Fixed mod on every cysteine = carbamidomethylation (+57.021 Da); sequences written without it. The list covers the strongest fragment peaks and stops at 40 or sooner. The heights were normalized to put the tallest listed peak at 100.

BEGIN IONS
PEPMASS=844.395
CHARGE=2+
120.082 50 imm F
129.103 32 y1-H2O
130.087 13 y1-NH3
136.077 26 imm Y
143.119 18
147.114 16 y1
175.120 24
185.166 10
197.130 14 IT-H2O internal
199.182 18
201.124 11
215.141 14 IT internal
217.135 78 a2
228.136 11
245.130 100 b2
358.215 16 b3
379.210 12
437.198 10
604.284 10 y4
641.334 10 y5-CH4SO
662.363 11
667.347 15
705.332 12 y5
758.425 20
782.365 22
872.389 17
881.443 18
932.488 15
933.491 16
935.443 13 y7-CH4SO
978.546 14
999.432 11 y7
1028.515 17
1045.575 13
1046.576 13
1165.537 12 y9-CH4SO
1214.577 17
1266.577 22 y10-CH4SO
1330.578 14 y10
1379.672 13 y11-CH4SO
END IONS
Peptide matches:
* PFITTEYMTYM[Oxidation]FK	99%
Modified residues: oxidation on M11; Molecular formula: C80H114N14O22S2; Theoretical neutral mass: 1686.7674 Da; Explained intensity: 60%; Bond coverage: 6 of 12; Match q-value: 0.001; Cleavage: one end was not made by the enzyme

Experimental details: The sample is from Arabidopsis thaliana. Sample details: strain: Col-0; genotype: wild type; material: seedlings (cotyledons); treatment: lincomycin; time: 6 days after sowing; extract: soluble protein fraction. Enzyme used for proteolysis: trypsin. The experiment used Q Exactive as its mass spectrometer.